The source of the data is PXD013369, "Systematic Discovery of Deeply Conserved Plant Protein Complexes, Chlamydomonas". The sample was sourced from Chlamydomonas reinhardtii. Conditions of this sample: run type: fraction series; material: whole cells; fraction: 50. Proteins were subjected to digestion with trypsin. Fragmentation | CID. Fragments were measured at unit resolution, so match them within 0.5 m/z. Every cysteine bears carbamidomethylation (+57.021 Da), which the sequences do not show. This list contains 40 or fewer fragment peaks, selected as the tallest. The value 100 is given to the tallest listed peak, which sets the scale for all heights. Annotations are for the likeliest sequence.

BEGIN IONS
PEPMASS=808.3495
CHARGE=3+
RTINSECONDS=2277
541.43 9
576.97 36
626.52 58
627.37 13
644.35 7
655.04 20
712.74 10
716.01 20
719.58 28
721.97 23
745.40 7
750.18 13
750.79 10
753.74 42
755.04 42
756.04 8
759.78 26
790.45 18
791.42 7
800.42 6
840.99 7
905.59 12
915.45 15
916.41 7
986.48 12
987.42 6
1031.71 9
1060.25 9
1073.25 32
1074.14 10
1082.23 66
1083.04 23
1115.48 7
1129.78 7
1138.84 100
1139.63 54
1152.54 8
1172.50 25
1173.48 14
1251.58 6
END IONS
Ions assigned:
m/z 800.42: y7
m/z 915.45: y8
m/z 986.48: y9
m/z 1115.48: y10
m/z 1172.50: y11
m/z 541.43: b10++
m/z 1152.54: b11
m/z 576.97: b11++
m/z 1251.58: b12
m/z 626.52: b12++
m/z 655.04: b13++
m/z 719.58: b14++
m/z 755.04: b15++
m/z 840.99: b17++
m/z 905.59: b18++
m/z 1031.71: b20++
m/z 1082.23: b21++
m/z 1138.84: b22++
m/z 1073.25: b21-H2O++
m/z 1129.78: b22-H2O++
m/z 721.97: b21+++ or y20-H2O+++
m/z 759.78: b22+++ or y22-H2O+++
m/z 916.41: y8 iso1
m/z 987.42: y9 iso1
m/z 1173.48: y11 iso1
Top hit: KGGHEWDAEAAVGEADGEDHTLE
Conf.: 99%
Molecular formula: C101H147N29O41
Monoisotopic mass: 2422.0309 Da
Precursor error: -1.8 ppm
Matched intensity: 70%
Backbone bonds with an ion: 12 of 22
Protein match: Uncharacterized protein (CHLRE_05g246000v5, A0A2K3DS57)
Residues: 152-174
Residues whose order the peaks leave open: K1-A10, D19-H20